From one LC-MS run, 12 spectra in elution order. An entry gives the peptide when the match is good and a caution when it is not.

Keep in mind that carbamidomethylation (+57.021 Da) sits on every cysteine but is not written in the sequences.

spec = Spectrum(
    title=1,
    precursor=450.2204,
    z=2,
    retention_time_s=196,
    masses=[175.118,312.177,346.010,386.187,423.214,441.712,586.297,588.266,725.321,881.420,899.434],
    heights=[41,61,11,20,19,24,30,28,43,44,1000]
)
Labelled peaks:
- y1, 175.12
- y2, 312.18
- y4, 586.30
- y6^2+, 386.19
- b6, 588.27
- b7, 725.32
- parent-17^2+, 441.71
- parent, 899.43
Call: AGGQHHHR, 90%
Intensity explained: 94%

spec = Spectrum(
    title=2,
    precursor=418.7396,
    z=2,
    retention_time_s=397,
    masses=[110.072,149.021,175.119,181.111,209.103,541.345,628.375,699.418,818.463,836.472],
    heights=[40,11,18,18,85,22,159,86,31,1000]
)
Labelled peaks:
- y1, 175.12
- y5, 541.35
- y6, 628.38
- y7, 699.42
- b2, 209.10
- a2, 181.11
- parent, 836.47
- imm(H), 110.07
Call: HASGLPVR, 98%
Intensity explained: 97%

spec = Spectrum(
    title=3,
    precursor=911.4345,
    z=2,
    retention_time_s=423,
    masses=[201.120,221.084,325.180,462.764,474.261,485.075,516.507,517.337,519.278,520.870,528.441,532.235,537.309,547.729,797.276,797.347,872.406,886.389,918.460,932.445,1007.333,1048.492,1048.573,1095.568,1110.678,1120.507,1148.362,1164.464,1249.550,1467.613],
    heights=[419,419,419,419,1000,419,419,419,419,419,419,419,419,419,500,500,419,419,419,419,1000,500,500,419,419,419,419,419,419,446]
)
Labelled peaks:
- y4, 474.26
- y8, 932.45
- b10, 1120.51
- b11, 1249.55
- b8-18, 872.41
Call: ETEAETKTETEVPETK, 45%; or anything else, 55%

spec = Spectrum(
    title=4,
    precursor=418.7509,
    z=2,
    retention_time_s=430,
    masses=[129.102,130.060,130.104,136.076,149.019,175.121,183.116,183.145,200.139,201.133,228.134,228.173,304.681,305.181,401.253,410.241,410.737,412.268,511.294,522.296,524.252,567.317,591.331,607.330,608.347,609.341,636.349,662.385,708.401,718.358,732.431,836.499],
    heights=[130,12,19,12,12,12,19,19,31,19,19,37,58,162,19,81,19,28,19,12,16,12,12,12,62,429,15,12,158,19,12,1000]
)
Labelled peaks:
- y1, 175.12
- y4, 522.30
- y5, 609.34
- y6, 708.40
- b2, 228.17
- b6, 662.39
- y5-18, 591.33
- parent-17^2+, 410.24
- parent, 836.50
- imm(Y), 136.08
Call: KVSAYLR, 55%; or anything else, 45%

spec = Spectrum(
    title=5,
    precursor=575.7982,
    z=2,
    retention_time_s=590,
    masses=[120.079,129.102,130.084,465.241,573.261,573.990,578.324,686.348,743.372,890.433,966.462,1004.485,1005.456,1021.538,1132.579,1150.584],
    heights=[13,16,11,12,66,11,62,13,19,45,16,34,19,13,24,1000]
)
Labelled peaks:
- y4, 465.24
- y5, 578.32
- y9, 1021.54
- b5, 573.26
- b6, 686.35
- b7, 743.37
- b8, 890.43
- b9, 1004.49
- y1-18, 129.10
- y1-17, 130.08
- parent, 1150.58
- imm(F), 120.08
Call: ERATDIGFNK, 98%
Intensity explained: 95%

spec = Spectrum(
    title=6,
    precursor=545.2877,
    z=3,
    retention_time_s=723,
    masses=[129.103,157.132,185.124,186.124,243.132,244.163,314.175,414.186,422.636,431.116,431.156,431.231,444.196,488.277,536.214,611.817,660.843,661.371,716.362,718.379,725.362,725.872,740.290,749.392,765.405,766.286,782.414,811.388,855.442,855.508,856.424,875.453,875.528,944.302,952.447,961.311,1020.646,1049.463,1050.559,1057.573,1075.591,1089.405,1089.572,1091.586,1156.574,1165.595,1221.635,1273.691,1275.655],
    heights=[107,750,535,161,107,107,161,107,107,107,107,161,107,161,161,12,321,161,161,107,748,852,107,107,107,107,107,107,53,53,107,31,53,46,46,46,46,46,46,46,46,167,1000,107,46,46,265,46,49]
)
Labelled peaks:
- y8^2+, 488.28
- y10, 1221.64
- y11^2+, 660.84
- y12^2+, 725.36
- b3, 314.18
- y12-18^2+, 716.36
- a2, 157.13
Call: AIEVMDGKHHDIIR, 65%; or anything else, 35%

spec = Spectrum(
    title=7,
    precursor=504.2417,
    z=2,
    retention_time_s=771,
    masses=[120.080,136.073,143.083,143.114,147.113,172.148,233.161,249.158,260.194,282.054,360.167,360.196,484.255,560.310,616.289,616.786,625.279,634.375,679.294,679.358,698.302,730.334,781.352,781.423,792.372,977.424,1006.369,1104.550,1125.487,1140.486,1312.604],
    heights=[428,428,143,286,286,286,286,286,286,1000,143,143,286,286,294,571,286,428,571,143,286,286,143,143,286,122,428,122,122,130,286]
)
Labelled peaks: none
Call: unknown

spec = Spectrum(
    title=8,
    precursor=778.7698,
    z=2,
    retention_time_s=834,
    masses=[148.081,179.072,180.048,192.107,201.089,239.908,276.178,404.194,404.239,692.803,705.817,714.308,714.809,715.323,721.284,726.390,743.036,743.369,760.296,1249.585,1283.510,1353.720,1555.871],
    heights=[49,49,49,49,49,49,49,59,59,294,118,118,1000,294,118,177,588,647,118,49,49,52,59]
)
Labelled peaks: none
Call: not identified

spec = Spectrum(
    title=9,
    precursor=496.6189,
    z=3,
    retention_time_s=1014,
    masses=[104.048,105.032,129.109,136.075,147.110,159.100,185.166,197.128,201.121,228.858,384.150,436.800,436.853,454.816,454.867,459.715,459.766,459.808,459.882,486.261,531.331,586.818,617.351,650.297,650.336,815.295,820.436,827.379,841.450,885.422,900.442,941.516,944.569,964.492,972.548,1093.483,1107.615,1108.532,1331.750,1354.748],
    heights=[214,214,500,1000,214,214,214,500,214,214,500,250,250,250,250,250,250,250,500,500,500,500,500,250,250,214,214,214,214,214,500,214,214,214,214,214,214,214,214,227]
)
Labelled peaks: none
Call: no confident match

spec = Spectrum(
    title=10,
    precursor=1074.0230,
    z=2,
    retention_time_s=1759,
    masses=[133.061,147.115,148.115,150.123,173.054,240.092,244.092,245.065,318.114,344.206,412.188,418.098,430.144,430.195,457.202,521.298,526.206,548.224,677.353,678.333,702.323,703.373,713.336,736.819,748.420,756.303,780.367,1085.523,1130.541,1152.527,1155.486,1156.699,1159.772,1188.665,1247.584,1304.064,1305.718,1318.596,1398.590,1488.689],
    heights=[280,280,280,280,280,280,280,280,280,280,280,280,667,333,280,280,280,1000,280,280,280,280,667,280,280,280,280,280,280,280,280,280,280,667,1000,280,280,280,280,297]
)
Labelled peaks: none
Call: none found

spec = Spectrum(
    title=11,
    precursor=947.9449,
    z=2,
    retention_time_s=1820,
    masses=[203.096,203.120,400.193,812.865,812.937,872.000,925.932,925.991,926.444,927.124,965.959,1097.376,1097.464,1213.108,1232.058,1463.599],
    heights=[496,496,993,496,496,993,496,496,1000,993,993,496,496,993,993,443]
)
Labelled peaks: none
Call: not identified

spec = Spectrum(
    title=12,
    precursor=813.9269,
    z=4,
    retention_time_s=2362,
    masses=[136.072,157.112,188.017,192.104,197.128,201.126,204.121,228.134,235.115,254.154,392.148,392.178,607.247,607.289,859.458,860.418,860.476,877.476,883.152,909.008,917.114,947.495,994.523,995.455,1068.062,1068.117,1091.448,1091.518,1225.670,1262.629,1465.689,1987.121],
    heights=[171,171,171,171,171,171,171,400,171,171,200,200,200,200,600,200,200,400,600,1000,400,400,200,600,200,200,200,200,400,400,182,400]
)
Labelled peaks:
- y16^2+, 859.46
- y17^2+, 909.01
- y19, 1987.12
- y24^2+, 1225.67
- b5, 607.29
- b8, 860.42
- internal-PVG, 254.15
Call: YTDLNPVGMGAFGLVCSAVDKLTGQNVAVKK, 60%; or anything else, 40%

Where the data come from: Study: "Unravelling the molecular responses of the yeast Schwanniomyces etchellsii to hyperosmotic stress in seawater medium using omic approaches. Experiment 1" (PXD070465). Experimental condition: organism: Schwanniomyces etchellsii; strain: CECT 11406; material: yeast cells. enzyme=trypsin. The experiment used TripleTOF 6600+ as its mass spectrometer.